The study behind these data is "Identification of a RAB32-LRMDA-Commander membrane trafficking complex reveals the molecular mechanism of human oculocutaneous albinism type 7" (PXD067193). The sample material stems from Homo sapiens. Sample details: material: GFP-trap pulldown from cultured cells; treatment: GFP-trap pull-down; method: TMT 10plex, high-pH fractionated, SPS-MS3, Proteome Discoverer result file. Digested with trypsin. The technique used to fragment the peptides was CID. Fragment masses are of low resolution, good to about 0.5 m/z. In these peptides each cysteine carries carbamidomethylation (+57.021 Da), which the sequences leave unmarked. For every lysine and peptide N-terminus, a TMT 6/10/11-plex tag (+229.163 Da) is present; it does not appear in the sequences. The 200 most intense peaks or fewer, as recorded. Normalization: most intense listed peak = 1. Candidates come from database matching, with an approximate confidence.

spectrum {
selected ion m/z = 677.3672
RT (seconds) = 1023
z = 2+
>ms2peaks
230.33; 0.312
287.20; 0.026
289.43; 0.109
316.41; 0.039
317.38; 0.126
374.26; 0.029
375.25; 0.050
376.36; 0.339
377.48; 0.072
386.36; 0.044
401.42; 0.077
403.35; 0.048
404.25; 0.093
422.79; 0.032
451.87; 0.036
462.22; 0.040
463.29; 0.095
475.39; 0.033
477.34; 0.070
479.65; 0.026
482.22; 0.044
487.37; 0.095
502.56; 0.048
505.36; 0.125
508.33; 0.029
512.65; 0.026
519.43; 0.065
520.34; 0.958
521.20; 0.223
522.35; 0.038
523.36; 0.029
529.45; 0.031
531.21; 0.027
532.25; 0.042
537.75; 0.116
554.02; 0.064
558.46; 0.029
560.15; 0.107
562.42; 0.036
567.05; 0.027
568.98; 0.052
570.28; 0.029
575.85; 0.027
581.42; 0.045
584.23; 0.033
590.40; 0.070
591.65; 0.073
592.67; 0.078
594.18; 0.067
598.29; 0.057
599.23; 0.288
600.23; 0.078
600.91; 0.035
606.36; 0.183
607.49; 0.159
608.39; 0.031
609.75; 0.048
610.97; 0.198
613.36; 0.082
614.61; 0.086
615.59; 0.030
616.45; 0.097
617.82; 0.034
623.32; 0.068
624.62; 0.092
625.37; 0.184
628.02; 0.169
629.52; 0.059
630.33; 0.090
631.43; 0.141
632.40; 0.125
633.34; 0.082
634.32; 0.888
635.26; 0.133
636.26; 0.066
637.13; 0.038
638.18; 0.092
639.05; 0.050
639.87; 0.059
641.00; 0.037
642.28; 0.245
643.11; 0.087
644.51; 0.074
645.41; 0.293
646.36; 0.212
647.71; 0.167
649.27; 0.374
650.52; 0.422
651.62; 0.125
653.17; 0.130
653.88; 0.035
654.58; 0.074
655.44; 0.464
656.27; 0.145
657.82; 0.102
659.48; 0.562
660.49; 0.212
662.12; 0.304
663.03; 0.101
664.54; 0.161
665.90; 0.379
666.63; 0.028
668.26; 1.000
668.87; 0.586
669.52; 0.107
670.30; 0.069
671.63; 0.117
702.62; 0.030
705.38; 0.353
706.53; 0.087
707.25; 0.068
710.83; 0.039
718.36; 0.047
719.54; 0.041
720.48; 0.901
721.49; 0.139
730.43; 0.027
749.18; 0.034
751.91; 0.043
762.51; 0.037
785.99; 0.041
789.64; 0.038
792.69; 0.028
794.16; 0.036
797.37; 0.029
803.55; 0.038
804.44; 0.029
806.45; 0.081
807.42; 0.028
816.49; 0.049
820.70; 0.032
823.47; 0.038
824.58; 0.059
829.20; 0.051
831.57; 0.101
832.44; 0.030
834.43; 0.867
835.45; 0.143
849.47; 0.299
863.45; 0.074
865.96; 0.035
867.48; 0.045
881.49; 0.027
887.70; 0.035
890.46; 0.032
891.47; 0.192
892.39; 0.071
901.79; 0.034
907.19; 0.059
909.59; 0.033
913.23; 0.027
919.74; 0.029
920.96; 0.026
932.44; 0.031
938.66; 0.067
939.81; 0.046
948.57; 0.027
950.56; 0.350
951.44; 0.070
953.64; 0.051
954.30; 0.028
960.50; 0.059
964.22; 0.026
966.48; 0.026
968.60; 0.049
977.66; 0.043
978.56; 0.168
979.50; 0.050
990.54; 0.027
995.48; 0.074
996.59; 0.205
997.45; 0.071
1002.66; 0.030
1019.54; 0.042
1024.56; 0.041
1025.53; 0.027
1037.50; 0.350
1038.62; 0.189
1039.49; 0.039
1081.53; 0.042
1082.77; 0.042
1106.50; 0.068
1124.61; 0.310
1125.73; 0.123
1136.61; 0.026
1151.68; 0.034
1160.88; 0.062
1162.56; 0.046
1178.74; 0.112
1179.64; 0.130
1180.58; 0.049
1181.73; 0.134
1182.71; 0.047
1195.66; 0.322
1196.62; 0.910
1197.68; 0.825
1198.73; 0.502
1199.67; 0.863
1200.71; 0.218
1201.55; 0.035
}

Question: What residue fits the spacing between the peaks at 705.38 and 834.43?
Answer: The residue mass of glutamate (E) is 129.04, which matches the gap of 129.05.

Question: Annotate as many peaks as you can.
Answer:
668.26	precursor-H2O 2+
520.34	y3
720.48	y5
634.32	b4
834.43	b6
649.27	y4
705.38	b5
950.56	y7
1037.50	y8
376.36	y1
849.47	y6
521.20	y3 13C
891.47	b7
1038.62	y8 13C
606.36	a4
978.56	b8
835.45	b6 13C
721.49	y5 13C
635.26	b4 13C
505.36	b3
463.29	y2
487.37	b3-H2O
404.25	b2
706.53	b5 13C
806.45	a6
377.48	y1 13C
892.39	b7 13C
477.34	a3
951.44	y7 13C
960.50	b8-H2O
979.50	b8 13C
1019.54	y8-H2O

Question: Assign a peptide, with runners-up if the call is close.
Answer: SSTEAEGSK
Estimated probability: 0.99

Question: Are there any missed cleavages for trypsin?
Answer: Zero.

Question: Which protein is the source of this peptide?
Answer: Alsin (ALS2, Q96Q42), residues 7 to 15.

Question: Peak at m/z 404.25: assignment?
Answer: The peak at m/z 404.25 is assigned to b2, which represents the first 2 residues (SS), charge 1+.

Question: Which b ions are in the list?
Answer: b2, b3, b4, b5, b6, b7 and b8.